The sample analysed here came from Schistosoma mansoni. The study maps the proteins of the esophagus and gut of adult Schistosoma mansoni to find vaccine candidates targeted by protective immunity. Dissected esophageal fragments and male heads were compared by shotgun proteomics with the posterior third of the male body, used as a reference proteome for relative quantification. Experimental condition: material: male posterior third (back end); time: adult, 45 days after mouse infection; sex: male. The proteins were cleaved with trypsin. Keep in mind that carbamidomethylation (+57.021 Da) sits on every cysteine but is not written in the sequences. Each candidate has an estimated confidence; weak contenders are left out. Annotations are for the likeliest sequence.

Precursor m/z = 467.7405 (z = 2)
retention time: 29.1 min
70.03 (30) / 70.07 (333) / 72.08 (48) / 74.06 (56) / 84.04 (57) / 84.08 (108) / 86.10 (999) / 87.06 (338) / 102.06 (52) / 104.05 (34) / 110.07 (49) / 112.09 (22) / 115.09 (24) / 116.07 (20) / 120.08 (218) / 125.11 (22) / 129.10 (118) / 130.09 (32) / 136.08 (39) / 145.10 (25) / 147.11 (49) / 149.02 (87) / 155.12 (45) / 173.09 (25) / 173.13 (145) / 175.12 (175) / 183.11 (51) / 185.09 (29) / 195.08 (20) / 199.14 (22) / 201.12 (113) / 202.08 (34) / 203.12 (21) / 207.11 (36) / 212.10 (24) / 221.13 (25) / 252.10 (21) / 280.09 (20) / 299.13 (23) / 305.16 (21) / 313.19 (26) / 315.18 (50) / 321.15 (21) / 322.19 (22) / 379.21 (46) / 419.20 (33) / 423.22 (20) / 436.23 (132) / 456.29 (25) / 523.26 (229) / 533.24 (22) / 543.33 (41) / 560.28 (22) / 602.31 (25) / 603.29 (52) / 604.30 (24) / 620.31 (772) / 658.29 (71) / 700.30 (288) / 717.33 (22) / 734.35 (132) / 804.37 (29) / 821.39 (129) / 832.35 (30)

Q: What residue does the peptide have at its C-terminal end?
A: Arginine, symbol R.

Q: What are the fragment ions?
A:
175.12: y1 +R
322.19: y2 +F
379.21: y3 +G
436.23: y4 +G
523.26: y5 +S
620.31: y6 +P
734.35: y7 +N
821.39: y8 +S
201.12: b2 +LS
305.16: y2-NH3
419.20: y4-NH3
602.31: y6-H2O
603.29: y6-NH3
717.33: y7-NH3
804.37: y8-NH3
183.11: b2-H2O
173.13: a2
185.09: internal PS
202.08: internal SN
212.10: internal NP
299.13: internal SNP
70.07: imm. P
86.10: imm. L/I
87.06: imm. N
112.09: imm. R-NH3
120.08: imm. F

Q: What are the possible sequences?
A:
1. LSNPSGGFR	99%

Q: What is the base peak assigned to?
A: What appears at m/z 86.10 is imm. L/I, namely the immonium ion of leucine or isoleucine.